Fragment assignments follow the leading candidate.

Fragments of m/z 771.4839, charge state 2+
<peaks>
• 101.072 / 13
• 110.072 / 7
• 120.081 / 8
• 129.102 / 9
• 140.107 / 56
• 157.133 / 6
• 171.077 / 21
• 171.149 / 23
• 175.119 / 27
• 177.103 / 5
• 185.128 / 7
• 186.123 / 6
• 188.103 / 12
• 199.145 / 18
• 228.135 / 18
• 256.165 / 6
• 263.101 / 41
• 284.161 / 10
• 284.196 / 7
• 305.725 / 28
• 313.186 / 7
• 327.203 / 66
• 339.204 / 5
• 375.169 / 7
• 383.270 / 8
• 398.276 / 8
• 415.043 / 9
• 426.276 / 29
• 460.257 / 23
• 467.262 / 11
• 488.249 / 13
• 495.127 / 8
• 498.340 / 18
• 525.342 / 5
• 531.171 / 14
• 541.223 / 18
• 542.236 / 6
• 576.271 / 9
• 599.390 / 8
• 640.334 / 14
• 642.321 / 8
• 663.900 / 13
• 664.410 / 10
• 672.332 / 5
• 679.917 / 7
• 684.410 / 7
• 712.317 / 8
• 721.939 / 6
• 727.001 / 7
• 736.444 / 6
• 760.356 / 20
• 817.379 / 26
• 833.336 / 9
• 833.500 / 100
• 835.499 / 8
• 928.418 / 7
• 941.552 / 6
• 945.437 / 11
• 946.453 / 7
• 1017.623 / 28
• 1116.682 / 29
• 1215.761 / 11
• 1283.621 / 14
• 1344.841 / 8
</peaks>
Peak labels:
  175.119 y1 +R
  498.340 y4 +PLI
  599.390 y5 +T
  736.444 y6 +H
  833.500 y7 +P
  1017.623 y8 +K(+56.03)
  1116.682 y9 +V
  1215.761 y10 +V
  721.939 y12 2+ +VQ
  199.145 b2 +VV
  327.203 b3 +Q
  426.276 b4 +V
  525.342 b5 +V
  663.900 y11-NH3 2+
  171.149 a2
  398.276 a4
  228.135 int. VQ
  284.196 int. VK(+56.03)
  101.072 immonium Q
  110.072 immonium H
ID: VVQVVK(+56.03)PHTPLIR (good)
Modifications: propionylation on K6; Elemental formula: C72H124N20O17; Intensity explained: 45%; Bonds covered: 10 of 12; From protein: Alpha-ketoglutarate dehydrogenase component 4 (KGD4, P82909); Location: 12-24; Protein's organism: Homo sapiens

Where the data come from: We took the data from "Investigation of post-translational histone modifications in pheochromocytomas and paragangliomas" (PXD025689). Sample species: Homo sapiens. FFPE sections laser-microdissected; histones enriched, spiked with heavy super-SILAC histone standard, SDS-PAGE, propionylation, in-gel trypsin digestion, phenyl isocyanate derivatisation; nano-RP C18 50-min gradient on Q Exactive HF, DDA top10 HCD. The protease here was trypsin. The experiment used Q Exactive HF as its mass spectrometer.